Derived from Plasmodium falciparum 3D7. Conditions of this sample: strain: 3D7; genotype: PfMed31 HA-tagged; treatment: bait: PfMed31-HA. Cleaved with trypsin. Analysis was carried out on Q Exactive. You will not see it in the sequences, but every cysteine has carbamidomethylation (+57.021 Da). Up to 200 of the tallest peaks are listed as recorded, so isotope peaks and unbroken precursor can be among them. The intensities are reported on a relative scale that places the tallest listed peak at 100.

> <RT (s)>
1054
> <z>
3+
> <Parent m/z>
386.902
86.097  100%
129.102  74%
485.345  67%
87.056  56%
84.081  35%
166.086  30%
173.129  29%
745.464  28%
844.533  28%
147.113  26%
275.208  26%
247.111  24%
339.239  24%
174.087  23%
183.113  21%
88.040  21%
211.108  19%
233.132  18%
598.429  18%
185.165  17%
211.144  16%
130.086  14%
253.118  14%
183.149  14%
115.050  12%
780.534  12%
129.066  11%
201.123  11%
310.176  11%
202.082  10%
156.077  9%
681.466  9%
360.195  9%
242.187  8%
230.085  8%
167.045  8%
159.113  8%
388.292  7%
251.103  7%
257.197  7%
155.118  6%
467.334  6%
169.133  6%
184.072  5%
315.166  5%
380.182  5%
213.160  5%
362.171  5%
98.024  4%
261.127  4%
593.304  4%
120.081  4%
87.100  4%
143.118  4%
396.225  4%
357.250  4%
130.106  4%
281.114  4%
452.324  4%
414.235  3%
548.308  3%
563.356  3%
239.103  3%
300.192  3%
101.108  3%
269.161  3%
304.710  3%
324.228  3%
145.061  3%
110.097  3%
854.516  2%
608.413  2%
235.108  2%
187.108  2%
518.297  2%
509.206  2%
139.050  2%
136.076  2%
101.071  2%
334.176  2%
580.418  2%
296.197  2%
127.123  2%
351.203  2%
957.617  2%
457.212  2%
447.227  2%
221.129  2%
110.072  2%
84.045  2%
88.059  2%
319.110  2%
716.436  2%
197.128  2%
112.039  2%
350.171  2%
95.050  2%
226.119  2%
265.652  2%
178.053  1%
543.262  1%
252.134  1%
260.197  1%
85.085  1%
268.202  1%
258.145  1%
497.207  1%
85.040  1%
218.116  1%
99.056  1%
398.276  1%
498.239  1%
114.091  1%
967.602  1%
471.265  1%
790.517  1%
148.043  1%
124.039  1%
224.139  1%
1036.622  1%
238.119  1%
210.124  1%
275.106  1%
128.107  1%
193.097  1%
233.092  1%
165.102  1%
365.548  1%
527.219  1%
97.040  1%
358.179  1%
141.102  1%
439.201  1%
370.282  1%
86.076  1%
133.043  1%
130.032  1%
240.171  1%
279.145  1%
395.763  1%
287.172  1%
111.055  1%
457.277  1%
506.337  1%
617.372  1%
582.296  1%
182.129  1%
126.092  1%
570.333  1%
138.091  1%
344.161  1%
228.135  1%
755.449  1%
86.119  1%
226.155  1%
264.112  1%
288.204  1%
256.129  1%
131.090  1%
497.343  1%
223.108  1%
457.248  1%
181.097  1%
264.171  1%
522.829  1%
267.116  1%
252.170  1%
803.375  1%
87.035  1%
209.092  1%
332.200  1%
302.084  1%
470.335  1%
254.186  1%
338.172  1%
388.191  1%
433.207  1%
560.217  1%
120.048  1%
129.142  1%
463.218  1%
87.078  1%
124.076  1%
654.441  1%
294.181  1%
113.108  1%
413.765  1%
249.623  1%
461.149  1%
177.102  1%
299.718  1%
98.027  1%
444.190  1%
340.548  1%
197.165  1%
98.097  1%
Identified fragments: 84.081 K-NH3 immonium, 85.085 K-NH3 immonium isotope, 86.097 L/I immonium, 87.056 a1, 101.108 K immonium, 129.102 y1-H2O, 130.086 y1-NH3, 131.090 y1-NH3 isotope, 147.113 y1, 174.087 a2, 184.072 b2-H2O, 202.082 b2, 257.197 y2-H2O, 275.208 y2, 287.172 a3, 299.718 y5^2, 300.192 int. SLV, 315.166 b3, 324.228 int. IPL, 339.239 int. PLK, 358.179 int. M(+15.99)IP, 360.195 int. LVM(+15.99), 370.282 y3-H2O, 396.225 b4-H2O, 414.235 b4, 447.227 int. SLVM(+15.99), 452.324 int. IPLK, 457.248 int. VM(+15.99)IP, 467.334 y4-H2O, 471.265 int. M(+15.99)IPL, 485.345 y4, 522.829 y9^2, 543.262 b5-H2O, 598.429 y5, 681.466 y6-CH4SO, 745.464 y6, 780.534 y7-CH4SO, 844.533 y7, 957.617 y8
Leading candidate: NSLVM(+15.99)IPLKK, confident, 99%
Elemental formula: C52H95N13O14S
Intensity explained: 54%
Bonds covered: 8 of 9
Species: Plasmodium falciparum
Residues the ladder does not order: P7-L8